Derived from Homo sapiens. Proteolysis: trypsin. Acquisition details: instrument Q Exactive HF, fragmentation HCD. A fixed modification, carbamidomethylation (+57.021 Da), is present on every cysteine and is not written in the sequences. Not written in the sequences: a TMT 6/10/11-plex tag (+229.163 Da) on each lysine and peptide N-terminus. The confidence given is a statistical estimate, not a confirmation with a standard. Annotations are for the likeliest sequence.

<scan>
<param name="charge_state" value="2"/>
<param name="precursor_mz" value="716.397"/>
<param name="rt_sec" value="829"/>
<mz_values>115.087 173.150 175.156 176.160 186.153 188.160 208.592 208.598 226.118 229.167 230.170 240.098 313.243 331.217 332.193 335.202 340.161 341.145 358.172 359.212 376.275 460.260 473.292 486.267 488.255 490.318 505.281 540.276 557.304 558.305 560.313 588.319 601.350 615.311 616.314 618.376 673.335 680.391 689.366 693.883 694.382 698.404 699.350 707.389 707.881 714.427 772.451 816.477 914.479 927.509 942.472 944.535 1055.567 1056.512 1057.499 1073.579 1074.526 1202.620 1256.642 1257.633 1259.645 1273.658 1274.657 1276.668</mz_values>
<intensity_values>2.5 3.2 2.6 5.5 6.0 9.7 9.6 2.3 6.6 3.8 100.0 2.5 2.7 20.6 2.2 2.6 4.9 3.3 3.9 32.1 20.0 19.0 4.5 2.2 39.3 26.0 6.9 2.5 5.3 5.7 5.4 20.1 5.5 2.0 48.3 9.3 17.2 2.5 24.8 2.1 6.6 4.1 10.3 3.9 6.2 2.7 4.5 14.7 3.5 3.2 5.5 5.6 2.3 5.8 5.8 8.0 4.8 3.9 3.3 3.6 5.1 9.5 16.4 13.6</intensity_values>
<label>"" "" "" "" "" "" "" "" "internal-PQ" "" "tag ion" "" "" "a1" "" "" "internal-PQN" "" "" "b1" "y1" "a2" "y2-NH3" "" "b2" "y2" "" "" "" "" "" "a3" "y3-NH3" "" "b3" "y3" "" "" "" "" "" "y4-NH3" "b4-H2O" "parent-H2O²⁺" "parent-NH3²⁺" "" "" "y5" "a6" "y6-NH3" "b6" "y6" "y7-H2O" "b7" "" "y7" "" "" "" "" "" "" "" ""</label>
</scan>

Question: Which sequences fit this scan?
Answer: EEQTPQNK
Assignment confidence: 99%

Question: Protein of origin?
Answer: L-lactate dehydrogenase A chain (LDHA, P00338), residues 15 to 22.

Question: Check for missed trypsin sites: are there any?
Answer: Zero.